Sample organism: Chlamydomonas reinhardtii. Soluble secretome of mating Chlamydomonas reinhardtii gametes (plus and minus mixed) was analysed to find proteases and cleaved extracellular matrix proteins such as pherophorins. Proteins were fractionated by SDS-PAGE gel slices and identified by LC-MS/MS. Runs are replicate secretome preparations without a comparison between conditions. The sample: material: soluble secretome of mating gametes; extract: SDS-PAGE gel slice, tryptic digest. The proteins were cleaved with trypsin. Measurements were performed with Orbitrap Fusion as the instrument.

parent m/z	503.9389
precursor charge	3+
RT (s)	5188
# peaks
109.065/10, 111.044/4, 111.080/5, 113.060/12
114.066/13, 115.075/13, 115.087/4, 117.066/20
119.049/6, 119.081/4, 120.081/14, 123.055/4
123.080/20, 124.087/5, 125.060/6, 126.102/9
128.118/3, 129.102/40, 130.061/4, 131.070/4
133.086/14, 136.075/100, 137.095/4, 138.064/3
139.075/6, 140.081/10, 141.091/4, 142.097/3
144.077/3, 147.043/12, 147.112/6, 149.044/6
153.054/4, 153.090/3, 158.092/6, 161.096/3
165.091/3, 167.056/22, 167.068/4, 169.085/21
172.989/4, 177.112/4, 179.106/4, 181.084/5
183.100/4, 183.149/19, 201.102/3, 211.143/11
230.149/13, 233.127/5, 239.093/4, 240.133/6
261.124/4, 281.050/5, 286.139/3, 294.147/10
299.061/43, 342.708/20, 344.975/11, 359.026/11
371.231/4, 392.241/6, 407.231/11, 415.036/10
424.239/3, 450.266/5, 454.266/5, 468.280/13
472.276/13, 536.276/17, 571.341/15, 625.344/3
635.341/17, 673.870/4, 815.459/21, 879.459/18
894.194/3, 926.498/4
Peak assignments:
* 147.112 = y(1)
* 294.147 = y(2)
* 407.231 = y(3)
* 536.276 = y(4)
* 635.341 = y(5)
* 879.459 = y(7)
* 625.344 = y(10)^2
* 673.870 = y(11)^2
* 261.124 = b(2)
* 129.102 = y(1)-18
* 230.149 = y(2)-64
* 472.276 = y(4)-64
* 571.341 = y(5)-64
* 815.459 = y(7)-64
* 233.127 = a(2)
* 468.280 = int PIKE
* 120.081 = immonium F
* 136.075 = immonium Y
Peptide candidates:
1) YPIKEPFVELM[Oxidation]K 99%
Chemical formula: C72H112N14O19S; Bond coverage: 8 of 11; From protein: Peptidase M16C associated domain-containing protein (CHLRE_01g020918v5, A0A2K3E651); Taxon: Chlamydomonas reinhardtii